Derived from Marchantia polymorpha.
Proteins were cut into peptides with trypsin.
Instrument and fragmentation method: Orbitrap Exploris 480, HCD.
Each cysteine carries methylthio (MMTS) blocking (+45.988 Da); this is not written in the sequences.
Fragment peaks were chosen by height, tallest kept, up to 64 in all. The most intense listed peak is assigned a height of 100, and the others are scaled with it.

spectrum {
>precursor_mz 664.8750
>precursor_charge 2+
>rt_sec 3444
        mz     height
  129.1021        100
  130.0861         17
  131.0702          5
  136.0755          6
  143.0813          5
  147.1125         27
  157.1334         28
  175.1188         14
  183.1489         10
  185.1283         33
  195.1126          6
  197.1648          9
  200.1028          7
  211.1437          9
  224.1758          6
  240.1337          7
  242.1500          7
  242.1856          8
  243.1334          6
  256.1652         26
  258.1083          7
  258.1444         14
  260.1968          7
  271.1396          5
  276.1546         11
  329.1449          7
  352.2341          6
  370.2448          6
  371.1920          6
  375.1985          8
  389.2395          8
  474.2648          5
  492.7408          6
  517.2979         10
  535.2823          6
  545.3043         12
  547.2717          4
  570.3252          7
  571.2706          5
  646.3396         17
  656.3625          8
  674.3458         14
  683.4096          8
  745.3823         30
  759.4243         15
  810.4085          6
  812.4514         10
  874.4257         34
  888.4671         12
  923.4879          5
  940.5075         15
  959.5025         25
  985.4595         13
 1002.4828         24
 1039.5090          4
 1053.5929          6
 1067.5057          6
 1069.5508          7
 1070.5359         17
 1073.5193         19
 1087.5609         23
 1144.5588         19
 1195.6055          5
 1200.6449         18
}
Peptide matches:
1. KLQAELEQLEK, probability 0.99
PTMs: none; Chemical formula: C58H101N15O20; Mass error: +0.5 ppm; Intensity explained: 51%; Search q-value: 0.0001; Protein's organism: Marchantia polymorpha; Precursor neutral mass: 1327.735 Da; Stretches of unproven order: none
Fragment assignments:
147.1125,y1
276.1546,y2
389.2395,y3
517.2979,y4
646.3396,y5
759.4243,y6
888.4671,y7
959.5025,y8
1087.5609,y9
1200.6449,y10
242.1856,b2
370.2448,b3
570.3252,b5
683.4096,b6
812.4514,b7
940.5075,b8
1053.5929,b9
129.1021,y1-H2O
130.0861,y1-NH3
258.1444,y2-H2O
1069.5508,y9-H2O
1070.5359,y9-NH3
535.2823,y9-H2O(2+)
224.1758,b2-H2O
352.2341,b3-H2O
923.4879,b8-NH3
656.3625,parent-NH3(2+)
329.1449,int QAE
371.1920,int LEQ
Looks chimeric with: ALAAQEAEAVAER, 2+, precursor 664.84. Ions: y1 175.1188, b2 185.1283, b3 256.1652, y3 375.1985, y4 474.2648, y5 545.3043, y6 674.3458, y7 745.3823, y8 874.4257, y9 1002.4828, y10 1073.5193, y11 1144.5588